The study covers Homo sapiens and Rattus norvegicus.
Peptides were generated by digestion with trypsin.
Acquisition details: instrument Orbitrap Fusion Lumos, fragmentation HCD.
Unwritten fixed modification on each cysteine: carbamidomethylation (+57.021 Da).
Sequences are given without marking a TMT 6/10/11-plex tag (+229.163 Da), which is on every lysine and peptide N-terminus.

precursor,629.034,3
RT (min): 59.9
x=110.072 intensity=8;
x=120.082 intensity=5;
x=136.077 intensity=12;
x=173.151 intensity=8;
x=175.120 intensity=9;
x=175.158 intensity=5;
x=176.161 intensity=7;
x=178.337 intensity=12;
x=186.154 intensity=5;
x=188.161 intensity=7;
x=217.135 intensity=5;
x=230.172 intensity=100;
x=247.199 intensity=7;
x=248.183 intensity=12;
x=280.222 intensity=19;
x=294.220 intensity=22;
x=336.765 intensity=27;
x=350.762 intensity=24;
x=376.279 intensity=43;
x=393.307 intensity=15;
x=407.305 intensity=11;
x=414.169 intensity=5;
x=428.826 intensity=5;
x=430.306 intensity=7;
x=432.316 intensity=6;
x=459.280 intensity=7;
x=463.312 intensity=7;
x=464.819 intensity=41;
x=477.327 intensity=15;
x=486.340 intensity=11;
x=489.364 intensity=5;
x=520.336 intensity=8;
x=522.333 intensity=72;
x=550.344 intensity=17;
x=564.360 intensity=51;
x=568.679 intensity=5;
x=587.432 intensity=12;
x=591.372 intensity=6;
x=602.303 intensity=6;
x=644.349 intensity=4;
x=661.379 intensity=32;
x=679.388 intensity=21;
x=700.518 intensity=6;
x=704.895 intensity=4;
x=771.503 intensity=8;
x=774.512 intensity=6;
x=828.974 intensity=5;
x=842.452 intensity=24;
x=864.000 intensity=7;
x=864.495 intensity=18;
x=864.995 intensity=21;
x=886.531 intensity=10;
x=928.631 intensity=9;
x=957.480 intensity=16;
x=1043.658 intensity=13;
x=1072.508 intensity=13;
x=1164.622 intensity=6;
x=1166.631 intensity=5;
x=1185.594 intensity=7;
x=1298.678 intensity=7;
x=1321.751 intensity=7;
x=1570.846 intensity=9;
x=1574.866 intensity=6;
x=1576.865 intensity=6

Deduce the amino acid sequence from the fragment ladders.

The neutral mass calculated from the precursor m/z 629.034 and charge 3+ is 1884.080 Da.

y series read C-terminus first; origin at water plus a proton (19.018):
y1 376.279: +357.261 = K(+229.16)
y2 477.327: +101.048 = T
y3 564.360: +87.033 = S
y4 679.388: +115.028 = D
y5 842.452: +163.064 = Y
y6 957.480: +115.028 = D
y7 1072.508: +115.028 = D
y8 1185.594: +113.086 = L/I
y9 1298.678: +113.084 = L/I
Step from the last y ion to MH+: 586.41 = K(+229.16) with the terminal +229.16

b ladder from the N-terminus, baseline proton = 1.007:
b1 587.432: +586.425 = K(+229.16) with the terminal +229.16
b2 700.518: +113.086 = L/I
b4 928.631: +228.113 = a gap that fits D + L/I, or E + V, or M + P (order open)
b5 1043.658: +115.027 = D
b7 1321.751: +278.093 = a gap that fits D + Y, or F + M, or M + M(+15.99) (order open)
Last b -> MH+ - H2O (whole peptide): 545.33 = a gap, left open

This spectrum was matched to KLIDDYDSTK, which has a computed mass of 1884.081 Da. Telling L from I takes more than these masses.

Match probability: 99%
Peak annotations: 136.077 -> immonium Y | 230.172 -> tag ion | 294.220 -> b1++ | 350.762 -> b2++ | 376.279 -> y1 | 407.305 -> b3++ | 464.819 -> b4++ | 477.327 -> y2 | 522.333 -> b5++ | 564.360 -> y3 | 587.432 -> b1 | 661.379 -> b7++ | 679.388 -> y4 | 700.518 -> b2 | 704.895 -> b8++ | 842.452 -> y5 | 928.631 -> b4 | 957.480 -> y6 | 1043.658 -> b5 | 1072.508 -> y7 | 1185.594 -> y8 | 1298.678 -> y9 | 1321.751 -> b7